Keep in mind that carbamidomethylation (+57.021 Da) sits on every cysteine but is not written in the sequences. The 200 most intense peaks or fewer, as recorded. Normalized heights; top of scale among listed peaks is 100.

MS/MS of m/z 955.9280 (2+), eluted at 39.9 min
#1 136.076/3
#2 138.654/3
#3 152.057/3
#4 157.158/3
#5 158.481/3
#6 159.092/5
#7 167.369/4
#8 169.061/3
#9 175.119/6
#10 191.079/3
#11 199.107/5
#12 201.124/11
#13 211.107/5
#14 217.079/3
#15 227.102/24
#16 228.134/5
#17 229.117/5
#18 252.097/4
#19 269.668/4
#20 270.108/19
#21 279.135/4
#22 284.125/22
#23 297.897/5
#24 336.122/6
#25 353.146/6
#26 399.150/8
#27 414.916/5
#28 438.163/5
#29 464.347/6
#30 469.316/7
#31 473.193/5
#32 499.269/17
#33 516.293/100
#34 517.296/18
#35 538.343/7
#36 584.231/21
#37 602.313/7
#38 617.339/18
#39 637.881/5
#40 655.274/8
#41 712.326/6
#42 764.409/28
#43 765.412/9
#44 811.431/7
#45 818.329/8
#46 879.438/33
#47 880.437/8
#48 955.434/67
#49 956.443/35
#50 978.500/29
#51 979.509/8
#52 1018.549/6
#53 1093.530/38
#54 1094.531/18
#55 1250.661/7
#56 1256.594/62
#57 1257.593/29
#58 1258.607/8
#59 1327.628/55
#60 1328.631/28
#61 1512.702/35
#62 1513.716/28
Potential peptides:
1. DGPEGQAYDVDFTPPFR [99%]
Modifications: none | Elemental formula: C86H119N21O29 | Calculated monoisotopic mass: 1909.8483 Da | Precursor error: -3.6 ppm | Cleavages seen: 11 of 16 | Source protein: Lysine--tRNA ligase (KARS1, Q15046) | Position in protein: 376-392 | Taxon: Homo sapiens | Measured neutral mass: 1909.841 Da
Fragment annotation:
* 136.08 = immonium Y
* 175.12 = y(1)
* 199.11 = int. TP
* 227.10 = int. PE
* 252.10 = b(3)-H2O
* 270.11 = b(3)
* 284.13 = int. GPE
* 399.15 = b(4)
* 438.16 = b(5)-H2O
* 499.27 = y(4)-NH3
* 516.29 = y(4)
* 517.30 = y(4) isotope
* 584.23 = b(6)
* 617.34 = y(5)
* 655.27 = b(7)
* 764.41 = y(6)
* 765.41 = y(6) isotope
* 818.33 = b(8)
* 879.44 = y(7)
* 880.44 = y(7) isotope
* 978.50 = y(8)
* 979.51 = y(8) isotope
* 1093.53 = y(9)
* 1094.53 = y(9) isotope
* 1256.59 = y(10)
* 1257.59 = y(10) isotope
* 1258.61 = y(10) 2nd isotope
* 1327.63 = y(11)
* 1328.63 = y(11) isotope
* 1512.70 = y(13)
* 1513.72 = y(13) isotope

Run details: Sample source (organism): Homo sapiens. The experiment used HCD for fragmentation.